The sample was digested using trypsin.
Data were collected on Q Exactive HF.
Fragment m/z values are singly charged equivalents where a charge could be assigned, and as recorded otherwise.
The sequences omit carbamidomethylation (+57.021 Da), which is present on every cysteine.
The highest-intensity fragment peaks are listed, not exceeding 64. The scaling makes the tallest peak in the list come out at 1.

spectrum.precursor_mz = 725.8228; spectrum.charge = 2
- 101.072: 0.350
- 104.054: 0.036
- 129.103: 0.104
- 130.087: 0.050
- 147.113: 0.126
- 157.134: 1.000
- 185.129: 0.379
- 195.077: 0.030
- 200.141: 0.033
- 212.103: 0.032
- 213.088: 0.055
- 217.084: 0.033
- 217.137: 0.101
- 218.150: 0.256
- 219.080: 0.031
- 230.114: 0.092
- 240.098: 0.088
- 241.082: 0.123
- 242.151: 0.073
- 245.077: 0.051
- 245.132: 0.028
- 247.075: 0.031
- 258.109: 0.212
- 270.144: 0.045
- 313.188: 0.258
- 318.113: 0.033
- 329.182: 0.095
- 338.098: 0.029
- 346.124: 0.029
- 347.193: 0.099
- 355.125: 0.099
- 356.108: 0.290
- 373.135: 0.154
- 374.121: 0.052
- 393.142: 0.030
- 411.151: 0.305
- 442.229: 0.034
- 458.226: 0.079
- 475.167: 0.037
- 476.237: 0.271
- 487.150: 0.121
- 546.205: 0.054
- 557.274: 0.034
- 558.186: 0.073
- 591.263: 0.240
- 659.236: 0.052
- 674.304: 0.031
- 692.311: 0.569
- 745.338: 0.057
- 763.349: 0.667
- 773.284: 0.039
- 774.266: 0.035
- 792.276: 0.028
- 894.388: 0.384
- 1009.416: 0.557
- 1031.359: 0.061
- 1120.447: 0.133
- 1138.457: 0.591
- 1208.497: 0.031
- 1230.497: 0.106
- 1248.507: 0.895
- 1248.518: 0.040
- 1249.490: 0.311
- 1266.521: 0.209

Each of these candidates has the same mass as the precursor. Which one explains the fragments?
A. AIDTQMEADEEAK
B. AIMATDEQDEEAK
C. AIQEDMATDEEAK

C
Counting the matched b and y ions gives 7 for A, 7 for B and 14 for C.

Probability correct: 99%
Fragment annotation:
a2	157.134
y11-H2O	1248.507
y7	763.349
y10	1138.457
y6	692.311
y9	1009.416
y8	894.388
b2	185.129
Imm-Q	101.072
y11-NH3	1249.490
int. DEE-H2O	356.108
y4	476.237
b3	313.188
y2	218.150
y5	591.263
int. QE	258.109
y11	1266.521
int. QED	373.135
y10-H2O	1120.447
y1	147.113
y1-H2O	129.103
int. QED-H2O	355.125
y3	347.193
y3-H2O	329.182
int. QE-CO	230.114
int. QE-H2O	240.098
y4-H2O	458.226
int. IQ	242.151
y7-H2O	745.338
int. DEE	374.121
int. ED	245.077
y1-NH3	130.087
int. TDEE	475.167
Imm-M	104.054
b4	442.229
int. DMA	318.113
int. TD	217.084
y2-H2O	200.141
int. DM	247.075
y6-H2O	674.304
int. DM-CO	219.080
int. TDE	346.124